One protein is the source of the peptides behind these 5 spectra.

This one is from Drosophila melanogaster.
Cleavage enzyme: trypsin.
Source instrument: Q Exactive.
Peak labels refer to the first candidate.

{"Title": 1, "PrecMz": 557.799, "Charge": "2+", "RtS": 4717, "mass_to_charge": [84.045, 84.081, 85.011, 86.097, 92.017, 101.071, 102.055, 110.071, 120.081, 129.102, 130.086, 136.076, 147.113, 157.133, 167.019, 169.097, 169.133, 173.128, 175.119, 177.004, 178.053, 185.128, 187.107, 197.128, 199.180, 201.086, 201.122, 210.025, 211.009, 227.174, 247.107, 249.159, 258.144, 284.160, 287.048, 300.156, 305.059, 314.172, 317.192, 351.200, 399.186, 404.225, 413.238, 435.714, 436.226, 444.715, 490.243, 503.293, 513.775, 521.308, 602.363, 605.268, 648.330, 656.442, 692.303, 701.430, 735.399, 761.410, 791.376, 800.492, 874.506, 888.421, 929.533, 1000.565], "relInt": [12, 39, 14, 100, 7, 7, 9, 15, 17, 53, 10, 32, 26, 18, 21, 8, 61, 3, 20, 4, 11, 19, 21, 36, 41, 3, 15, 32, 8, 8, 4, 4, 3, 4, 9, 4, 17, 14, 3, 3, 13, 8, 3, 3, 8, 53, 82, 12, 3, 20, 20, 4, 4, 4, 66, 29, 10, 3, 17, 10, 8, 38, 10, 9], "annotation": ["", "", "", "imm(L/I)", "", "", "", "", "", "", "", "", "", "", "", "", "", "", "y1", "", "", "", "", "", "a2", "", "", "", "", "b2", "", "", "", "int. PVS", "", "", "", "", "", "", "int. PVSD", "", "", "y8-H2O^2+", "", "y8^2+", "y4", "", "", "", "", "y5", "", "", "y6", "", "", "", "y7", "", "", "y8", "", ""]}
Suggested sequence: LIPVSDPSMR - 99%

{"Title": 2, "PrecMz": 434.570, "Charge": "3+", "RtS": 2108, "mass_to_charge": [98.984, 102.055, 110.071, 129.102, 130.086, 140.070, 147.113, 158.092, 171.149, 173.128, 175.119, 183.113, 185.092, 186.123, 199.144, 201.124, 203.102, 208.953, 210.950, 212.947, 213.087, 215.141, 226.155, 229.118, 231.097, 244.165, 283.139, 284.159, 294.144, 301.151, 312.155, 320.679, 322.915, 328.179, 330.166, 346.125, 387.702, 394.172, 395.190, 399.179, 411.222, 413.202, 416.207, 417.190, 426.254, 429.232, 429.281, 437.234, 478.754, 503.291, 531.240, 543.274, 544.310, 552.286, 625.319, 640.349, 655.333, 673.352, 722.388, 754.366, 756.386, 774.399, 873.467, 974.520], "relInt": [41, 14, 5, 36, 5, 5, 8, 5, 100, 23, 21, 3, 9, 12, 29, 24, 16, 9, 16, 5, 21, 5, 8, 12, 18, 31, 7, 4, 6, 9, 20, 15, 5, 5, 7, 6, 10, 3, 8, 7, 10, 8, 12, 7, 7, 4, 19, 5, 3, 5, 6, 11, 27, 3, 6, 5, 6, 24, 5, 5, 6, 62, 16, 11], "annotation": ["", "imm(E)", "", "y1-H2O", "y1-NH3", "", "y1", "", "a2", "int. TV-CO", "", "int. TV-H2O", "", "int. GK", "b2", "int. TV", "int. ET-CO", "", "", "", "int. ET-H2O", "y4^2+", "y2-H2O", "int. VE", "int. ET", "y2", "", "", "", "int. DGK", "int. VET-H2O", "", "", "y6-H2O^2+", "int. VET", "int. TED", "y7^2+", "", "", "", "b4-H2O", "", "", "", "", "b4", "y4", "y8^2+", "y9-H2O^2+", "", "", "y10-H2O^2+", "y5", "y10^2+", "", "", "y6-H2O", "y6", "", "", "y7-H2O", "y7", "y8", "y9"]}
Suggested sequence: VVETVTEDGKPK - 99%

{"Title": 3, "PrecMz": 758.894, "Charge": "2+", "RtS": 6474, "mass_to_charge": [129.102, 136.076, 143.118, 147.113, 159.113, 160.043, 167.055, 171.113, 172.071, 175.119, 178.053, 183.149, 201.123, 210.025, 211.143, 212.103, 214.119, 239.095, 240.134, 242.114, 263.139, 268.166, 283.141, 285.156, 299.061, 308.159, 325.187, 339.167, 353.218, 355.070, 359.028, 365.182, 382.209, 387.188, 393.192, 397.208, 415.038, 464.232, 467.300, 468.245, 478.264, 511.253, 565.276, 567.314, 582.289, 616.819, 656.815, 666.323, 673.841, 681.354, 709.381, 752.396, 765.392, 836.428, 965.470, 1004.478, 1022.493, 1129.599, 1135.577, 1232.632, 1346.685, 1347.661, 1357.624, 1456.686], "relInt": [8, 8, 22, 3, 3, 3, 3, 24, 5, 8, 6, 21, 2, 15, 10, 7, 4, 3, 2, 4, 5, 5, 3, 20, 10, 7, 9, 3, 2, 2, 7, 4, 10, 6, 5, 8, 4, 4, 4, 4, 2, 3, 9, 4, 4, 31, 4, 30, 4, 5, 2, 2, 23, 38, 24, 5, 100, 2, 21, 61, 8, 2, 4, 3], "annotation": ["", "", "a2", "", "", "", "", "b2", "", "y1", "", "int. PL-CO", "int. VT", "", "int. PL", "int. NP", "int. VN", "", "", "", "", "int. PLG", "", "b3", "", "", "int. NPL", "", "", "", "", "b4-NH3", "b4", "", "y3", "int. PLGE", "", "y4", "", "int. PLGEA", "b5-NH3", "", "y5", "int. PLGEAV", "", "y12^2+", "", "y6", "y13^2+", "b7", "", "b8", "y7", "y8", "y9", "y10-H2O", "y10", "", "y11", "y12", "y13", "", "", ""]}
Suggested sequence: AVNPLGEAVTTASMR - 99%

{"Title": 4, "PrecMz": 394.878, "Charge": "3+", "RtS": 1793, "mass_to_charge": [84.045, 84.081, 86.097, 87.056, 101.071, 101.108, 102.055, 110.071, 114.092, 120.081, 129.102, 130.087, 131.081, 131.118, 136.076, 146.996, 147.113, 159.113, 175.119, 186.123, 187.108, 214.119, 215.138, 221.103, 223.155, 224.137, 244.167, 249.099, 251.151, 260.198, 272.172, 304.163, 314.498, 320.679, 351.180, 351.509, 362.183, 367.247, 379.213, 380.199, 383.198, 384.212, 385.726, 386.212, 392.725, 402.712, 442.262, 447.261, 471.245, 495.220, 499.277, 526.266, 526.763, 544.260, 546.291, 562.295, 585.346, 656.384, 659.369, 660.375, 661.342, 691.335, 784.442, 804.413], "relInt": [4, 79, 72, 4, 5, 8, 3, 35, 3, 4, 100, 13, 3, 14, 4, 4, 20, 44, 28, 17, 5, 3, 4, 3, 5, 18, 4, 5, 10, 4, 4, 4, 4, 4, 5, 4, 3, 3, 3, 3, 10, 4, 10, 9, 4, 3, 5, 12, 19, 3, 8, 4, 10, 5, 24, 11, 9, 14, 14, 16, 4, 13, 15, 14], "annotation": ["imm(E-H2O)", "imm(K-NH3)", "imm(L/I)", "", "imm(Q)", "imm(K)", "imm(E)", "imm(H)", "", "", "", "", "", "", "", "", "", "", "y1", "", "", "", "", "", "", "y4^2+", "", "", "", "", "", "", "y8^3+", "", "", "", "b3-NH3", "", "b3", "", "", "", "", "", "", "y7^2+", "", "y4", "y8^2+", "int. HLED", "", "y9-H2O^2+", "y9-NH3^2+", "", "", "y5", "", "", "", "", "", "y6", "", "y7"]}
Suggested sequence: LQHLEDGSKR - 99%
Another precursor seems to contribute: SVNVQAAKPNR (3+), giving b2 187.11, y3 386.21, y5 585.35, y6 656.38, y7 784.44

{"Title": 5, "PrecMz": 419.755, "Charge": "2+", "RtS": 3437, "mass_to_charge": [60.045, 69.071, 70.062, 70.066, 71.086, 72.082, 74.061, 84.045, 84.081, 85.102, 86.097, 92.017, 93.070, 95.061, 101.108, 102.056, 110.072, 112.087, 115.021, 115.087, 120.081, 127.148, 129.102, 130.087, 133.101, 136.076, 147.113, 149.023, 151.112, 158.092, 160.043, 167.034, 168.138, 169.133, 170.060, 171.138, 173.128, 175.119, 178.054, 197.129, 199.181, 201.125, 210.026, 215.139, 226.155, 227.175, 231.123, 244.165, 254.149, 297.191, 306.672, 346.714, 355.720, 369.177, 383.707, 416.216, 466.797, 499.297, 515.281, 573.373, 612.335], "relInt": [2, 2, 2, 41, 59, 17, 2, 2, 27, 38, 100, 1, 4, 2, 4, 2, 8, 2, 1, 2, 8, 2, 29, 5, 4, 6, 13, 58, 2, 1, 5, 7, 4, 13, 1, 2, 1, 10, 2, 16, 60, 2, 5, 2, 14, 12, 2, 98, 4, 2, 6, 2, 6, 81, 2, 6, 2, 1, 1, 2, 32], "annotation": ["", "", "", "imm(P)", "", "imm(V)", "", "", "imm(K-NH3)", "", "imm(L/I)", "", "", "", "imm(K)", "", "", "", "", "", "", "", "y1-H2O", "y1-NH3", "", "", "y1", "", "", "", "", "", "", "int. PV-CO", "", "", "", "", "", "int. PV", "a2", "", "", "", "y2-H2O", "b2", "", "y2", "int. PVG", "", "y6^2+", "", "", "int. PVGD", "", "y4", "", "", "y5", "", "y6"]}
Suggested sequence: LIPVGDPK - 98%

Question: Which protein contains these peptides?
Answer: Titin (sls, Q9I7U4).